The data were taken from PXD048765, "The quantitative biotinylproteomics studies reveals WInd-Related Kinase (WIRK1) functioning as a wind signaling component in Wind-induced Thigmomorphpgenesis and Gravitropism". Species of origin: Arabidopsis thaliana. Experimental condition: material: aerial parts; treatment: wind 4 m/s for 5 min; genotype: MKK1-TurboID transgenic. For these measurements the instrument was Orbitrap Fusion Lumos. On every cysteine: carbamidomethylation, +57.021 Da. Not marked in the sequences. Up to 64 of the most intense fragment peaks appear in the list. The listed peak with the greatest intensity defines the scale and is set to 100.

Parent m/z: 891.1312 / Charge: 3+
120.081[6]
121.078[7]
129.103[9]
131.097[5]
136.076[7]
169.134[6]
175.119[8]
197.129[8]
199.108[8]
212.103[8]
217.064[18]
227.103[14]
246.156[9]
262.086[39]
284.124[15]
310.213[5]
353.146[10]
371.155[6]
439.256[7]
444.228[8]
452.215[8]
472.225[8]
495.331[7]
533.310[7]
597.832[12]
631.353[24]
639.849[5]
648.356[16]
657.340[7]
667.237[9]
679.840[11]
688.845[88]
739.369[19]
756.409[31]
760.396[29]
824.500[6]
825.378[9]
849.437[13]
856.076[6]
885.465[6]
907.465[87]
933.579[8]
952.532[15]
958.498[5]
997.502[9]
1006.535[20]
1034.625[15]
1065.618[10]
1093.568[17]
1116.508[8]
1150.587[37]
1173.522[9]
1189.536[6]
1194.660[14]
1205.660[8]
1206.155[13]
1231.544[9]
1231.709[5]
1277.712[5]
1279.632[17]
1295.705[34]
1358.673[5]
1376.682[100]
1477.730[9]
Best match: M(+15.99)NPIGKVPVLETPEGSVFESNAIAR
Confidence in the match: 99%
PTMs: oxidation on M1
Chemical formula: C117H191N31O38S
Theoretical neutral mass: 2670.3687 Da
Matched intensity: 82%
From protein: Probable elongation factor 1-gamma 1 (At1g09640, O04487)
Protein's organism: Arabidopsis thaliana
Precursor neutral mass: 2670.372 Da
Residues whose order the peaks leave open: M1-N2, P3-I4, G5-K6, P8-V9, S20-I23
Annotation:
- 175.119: y1
- 246.156: y2
- 631.353: y6
- 760.396: y7
- 907.465: y8
- 1006.535: y9
- 1093.568: y10
- 1150.587: y11
- 1279.632: y12
- 1376.682: y13
- 688.845: y13++
- 1477.730: y14
- 739.369: y14++
- 958.498: y18++
- 1205.660: y23++
- 262.086: b2
- 472.225: b4
- 657.340: b6
- 756.409: b7
- 952.532: b9
- 1065.618: b10
- 533.310: b10++
- 1194.660: b11
- 597.832: b11++
- 1295.705: b12
- 648.356: b12++
- 1358.673: y13-H2O
- 679.840: y13-H2O++
- 1231.709: b12-CH4SO
- 639.849: b12-NH3++
- 444.228: a4
- 885.465: precursor-NH3+++
- 169.134: internal VP-CO
- 197.129: internal VP
- 199.108: internal TP
- 212.103: internal NP
- 227.103: internal PE
- 284.124: internal PEG
- 310.213: internal PVL
- 371.155: internal PEGS
- 439.256: internal PVLE
- 495.331: internal PIGKV
- 120.081: imm F
- 1206.155: y23++ isotope